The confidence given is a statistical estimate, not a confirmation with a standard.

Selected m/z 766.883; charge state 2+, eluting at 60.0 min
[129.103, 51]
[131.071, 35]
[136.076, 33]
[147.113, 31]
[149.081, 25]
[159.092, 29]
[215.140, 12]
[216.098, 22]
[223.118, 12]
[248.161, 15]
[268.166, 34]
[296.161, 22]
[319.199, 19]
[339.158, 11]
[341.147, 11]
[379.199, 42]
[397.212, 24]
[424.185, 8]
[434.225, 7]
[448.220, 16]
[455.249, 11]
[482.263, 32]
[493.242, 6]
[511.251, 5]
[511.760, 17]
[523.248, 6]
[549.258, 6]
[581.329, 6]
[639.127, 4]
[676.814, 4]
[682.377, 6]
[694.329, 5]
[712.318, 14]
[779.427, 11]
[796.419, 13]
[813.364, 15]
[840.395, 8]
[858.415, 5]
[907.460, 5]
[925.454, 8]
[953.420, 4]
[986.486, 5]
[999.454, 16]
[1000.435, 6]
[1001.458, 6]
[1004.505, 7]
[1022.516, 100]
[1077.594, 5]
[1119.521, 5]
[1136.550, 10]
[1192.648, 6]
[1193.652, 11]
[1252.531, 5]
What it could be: {"(-17.03)-QAITNPENTVYATK": "99%"}
Mods: cyclisation to pyroglutamate on the N-terminus; Calculated mass: 1531.7518 Da; Share of listed intensity explained: 64%; Cleavages seen: 11 of 13; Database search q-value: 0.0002; Protein match: Heat shock protein 70 (PF3D7_1134000, Q8II24); Location: 96-109; Neutral mass: 1531.751 Da; Residues whose order the peaks leave open: Q1-I3
Labelled peaks:
[129.103, 51] = y1-H2O
[131.071, 35] = none
[136.076, 33] = imm. Y
[147.113, 31] = y1
[149.081, 25] = none
[159.092, 29] = none
[215.140, 12] = internal-IT
[216.098, 22] = internal-TN
[223.118, 12] = none
[248.161, 15] = y2
[268.166, 34] = a3
[296.161, 22] = b3
[319.199, 19] = y3
[339.158, 11] = none
[341.147, 11] = internal-NPE
[379.199, 42] = b4-H2O
[397.212, 24] = b4
[424.185, 8] = none
[434.225, 7] = none
[448.220, 16] = none
[455.249, 11] = none
[482.263, 32] = y4
[493.242, 6] = b5-H2O
[511.251, 5] = b5
[511.760, 17] = y9++
[523.248, 6] = none
[549.258, 6] = none
[581.329, 6] = y5
[639.127, 4] = none
[676.814, 4] = none
[682.377, 6] = y6
[694.329, 5] = none
[712.318, 14] = none
[779.427, 11] = none
[796.419, 13] = y7
[813.364, 15] = none
[840.395, 8] = none
[858.415, 5] = none
[907.460, 5] = y8-H2O
[925.454, 8] = y8
[953.420, 4] = none
[986.486, 5] = none
[999.454, 16] = none
[1000.435, 6] = none
[1001.458, 6] = none
[1004.505, 7] = y9-H2O
[1022.516, 100] = y9
[1077.594, 5] = none
[1119.521, 5] = y10-NH3
[1136.550, 10] = y10
[1192.648, 6] = none
[1193.652, 11] = none
[1252.531, 5] = none

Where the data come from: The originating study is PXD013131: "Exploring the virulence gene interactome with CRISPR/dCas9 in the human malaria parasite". The origin of the sample is Plasmodium falciparum 3D7. Experimental condition: strain: 3D7. Cleaved with trypsin. Mass spectrometer Q Exactive HF-X, fragmentation HCD.